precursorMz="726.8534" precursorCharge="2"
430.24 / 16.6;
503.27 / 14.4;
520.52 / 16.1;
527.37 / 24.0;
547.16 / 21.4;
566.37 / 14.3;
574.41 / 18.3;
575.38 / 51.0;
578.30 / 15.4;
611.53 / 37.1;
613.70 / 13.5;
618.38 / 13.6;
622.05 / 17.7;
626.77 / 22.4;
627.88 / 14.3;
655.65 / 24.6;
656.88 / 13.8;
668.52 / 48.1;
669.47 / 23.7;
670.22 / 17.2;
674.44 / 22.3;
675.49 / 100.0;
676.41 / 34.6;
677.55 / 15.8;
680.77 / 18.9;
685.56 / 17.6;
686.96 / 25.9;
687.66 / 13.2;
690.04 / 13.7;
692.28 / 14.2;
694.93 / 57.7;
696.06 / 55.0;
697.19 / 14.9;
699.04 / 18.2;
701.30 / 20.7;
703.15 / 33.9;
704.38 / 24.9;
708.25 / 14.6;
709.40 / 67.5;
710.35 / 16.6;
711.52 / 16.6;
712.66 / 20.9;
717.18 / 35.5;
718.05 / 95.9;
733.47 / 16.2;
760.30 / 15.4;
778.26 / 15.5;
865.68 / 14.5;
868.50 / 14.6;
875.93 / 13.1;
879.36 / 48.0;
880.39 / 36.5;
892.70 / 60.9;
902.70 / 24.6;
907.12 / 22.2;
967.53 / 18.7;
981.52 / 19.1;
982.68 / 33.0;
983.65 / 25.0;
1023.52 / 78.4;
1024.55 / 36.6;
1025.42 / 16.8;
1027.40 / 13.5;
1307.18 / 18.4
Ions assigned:
578.30 y5
675.49 y6 +P
879.36 y8 +FG
1023.52 y10 +GS
430.24 b5
574.41 b7 +GS
778.26 b9 +FG
760.30 b9-H2O
503.27 y4-H2O or y10-H2O++
718.05 parent-H2O++
676.41 y6 isotope
1024.55 y10 isotope
Top hit: SGGDLGSFGPGQM(ox)VK
Chance of being right: 0.90
Matched intensity: 28% | Backbone bonds with an ion: 4 of 14 | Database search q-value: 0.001 | Observed mass: 1451.692 Da | Order not shown by the fragments: S1-L5, G6-S7, F8-G9, G11-K15

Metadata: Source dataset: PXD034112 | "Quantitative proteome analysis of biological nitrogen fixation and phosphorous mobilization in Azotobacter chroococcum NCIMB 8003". Experimental condition: organism: Azotobacter chroococcum; strain: NCIMB 8003; material: cells. Cleaved with trypsin. Mass spectrometer Orbitrap Fusion, fragmentation CID. Expect fragment mass errors of up to 0.5 m/z.